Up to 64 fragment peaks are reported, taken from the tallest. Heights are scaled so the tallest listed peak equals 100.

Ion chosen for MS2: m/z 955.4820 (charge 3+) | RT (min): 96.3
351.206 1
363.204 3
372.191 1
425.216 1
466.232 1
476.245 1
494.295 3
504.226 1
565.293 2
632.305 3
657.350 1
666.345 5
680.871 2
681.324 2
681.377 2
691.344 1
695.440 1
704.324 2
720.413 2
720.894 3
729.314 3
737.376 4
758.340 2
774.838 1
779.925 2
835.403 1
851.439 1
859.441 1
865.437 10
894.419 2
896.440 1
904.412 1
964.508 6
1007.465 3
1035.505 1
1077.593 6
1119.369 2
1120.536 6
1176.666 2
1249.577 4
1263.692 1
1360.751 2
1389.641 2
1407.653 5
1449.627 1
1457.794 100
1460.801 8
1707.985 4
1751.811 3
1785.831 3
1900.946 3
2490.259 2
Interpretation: EGVAFQNFNLEGTPPSVLVQATVDGFK
P(correct): 99%
Modified residues: none; Precursor mass error: -5.3 ppm; Residues the ladder does not order: E1-Q6, N7-N9, G25-K27
Assignments:
y3: 351.206
y4: 466.232
internal PPSVL: 494.295
y5: 565.293
b6: 632.305
y6: 666.345
y13^2: 680.871
y13^2 isotope: 681.377
y14-NH3^2: 720.894
b7-NH3: 729.314
y7: 737.376
y15^2: 779.925
y8: 865.437
y9: 964.508
b9: 1007.465
y10: 1077.593
b10: 1120.536
y11: 1176.666
b11: 1249.577
y12: 1263.692
y13: 1360.751
b13-H2O: 1389.641
b13: 1407.653
y14: 1457.794
b18: 1900.946
y23-H2O: 2490.259

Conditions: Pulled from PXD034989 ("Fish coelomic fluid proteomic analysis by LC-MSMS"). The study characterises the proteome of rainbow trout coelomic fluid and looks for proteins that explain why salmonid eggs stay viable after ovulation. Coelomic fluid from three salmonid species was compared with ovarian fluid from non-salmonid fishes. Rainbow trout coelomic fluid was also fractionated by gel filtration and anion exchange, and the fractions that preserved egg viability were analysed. The digest was prepared with trypsin. Acquired on timsTOF Pro.